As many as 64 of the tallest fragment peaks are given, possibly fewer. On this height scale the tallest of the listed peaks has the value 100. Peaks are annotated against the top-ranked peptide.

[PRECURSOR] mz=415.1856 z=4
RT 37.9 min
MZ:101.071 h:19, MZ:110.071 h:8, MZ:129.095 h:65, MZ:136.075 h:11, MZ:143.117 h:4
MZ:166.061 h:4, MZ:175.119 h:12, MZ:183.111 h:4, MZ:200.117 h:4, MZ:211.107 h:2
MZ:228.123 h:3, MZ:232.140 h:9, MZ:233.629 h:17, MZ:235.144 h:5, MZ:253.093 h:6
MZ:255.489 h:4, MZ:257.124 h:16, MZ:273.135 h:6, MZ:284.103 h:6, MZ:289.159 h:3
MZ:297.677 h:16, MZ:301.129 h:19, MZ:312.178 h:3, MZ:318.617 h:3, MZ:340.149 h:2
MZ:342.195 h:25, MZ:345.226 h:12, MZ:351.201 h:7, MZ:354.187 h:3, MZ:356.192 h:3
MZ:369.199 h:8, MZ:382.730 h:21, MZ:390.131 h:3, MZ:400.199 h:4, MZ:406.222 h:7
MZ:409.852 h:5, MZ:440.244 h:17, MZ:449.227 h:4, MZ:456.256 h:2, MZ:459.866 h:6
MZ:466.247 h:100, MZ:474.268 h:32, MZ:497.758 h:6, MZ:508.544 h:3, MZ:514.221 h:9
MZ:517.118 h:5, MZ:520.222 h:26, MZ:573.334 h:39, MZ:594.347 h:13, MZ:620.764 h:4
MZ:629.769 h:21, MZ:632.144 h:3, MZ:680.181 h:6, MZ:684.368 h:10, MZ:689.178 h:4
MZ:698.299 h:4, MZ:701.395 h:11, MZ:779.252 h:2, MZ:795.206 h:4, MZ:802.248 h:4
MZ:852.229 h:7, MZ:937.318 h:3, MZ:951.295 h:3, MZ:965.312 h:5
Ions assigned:
- imm H, 110.07
- imm Y, 136.08
- y1, 175.12
- y4++, 233.63
- a2, 235.14
- int(HD), 253.09
- y7+++, 255.49
- int(YH-CO), 273.14
- y5++, 297.68
- int(YH), 301.13
- y2, 312.18
- y3, 369.20
- y7++, 382.73
- b6++, 390.13
- b3, 400.20
- y8++, 440.24
- y4-NH3, 449.23
- y9++, 497.76
- int(HDC(+45.99)D), 517.12
- y13+++, 520.22
- y5, 594.35
- y11-H2O++, 620.76
- y11++, 629.77
- y12++, 698.30
- b6, 779.25
- b8, 951.30
Peptide call: VYHDC(+45.99)DDGIKPGHR
Probability: 99%
Modified residues: methylthio (MMTS) blocking on C5 | Error: -0.2 ppm | Intensity explained: 35% | Protein: Transthyretin-like family protein (HPBE_LOCUS14155, A0A3P8DR89) | Location: 84-97 | Organism: Heligmosomoides polygyrus | Neutral mass: 1656.713 Da | Residues the ladder does not order: D4-C5

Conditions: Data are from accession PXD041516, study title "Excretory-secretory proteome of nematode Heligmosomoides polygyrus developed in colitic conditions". This sample is of Heligmosomoides polygyrus bakeri origin. The sample: material: excretory-secretory products; time: L4 stage (6 days post infection). The proteins had been digested by trypsin. The mass spectrometer was LTQ Orbitrap Elite.